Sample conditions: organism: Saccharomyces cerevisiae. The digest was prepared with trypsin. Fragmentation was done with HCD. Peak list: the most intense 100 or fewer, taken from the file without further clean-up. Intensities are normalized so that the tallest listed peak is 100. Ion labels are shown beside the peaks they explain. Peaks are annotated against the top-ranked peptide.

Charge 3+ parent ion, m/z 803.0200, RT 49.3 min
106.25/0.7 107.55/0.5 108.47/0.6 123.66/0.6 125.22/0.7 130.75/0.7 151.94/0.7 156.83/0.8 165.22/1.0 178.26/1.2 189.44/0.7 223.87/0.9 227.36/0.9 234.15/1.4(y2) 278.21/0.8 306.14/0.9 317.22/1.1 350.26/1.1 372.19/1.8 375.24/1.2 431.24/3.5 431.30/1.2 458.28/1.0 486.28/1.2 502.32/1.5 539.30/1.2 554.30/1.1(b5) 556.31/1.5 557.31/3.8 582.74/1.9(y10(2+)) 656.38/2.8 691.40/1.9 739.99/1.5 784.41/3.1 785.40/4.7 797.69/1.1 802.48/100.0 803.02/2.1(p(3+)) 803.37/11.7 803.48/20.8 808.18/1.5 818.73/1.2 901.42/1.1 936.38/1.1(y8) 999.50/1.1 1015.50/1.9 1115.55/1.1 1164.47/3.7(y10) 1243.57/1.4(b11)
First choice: APQKEESKESEPMEVDEDDSK (uncertain, 60%)